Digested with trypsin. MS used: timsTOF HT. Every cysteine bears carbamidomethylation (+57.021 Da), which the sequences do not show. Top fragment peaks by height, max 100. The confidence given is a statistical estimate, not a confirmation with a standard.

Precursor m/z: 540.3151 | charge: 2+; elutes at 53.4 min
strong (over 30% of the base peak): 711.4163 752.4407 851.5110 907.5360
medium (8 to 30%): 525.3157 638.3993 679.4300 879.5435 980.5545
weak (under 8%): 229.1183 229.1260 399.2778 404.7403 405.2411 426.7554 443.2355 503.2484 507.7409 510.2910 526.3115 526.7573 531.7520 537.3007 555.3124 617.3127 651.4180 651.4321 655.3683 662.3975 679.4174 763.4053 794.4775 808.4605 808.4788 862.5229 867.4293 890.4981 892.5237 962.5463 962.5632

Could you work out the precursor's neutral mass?
The value is 1078.616 Da, the product of (m/z − 1.00728) and 2.

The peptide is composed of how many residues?
A total of 10 residues.

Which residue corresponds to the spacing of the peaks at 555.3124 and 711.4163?
The two peaks differ by 156.1039; this matches arginine (R), residue mass 156.1011.

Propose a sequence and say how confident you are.
VEVNLRPVPG (confident, 99%)

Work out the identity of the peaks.
229.12 b2; 404.74 b7++; 525.32 y5; 537.30 b5-H2O; 555.31 b5; 638.40 y6; 711.42 b6; 752.44 y7; 851.51 y8; 879.54 a8; 907.54 b8; 962.55 y9-H2O; 980.55 y9

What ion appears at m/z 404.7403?
The signal at m/z 404.7403 is annotated b7++: the first 7 residues (VEVNLRP), charge 2+.

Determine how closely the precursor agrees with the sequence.
+2.0 ppm, based on a calculated m/z of 540.3140.

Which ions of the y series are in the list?
y5, y6, y7, y8 and y9.

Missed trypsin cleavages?
Missed cleavages: none.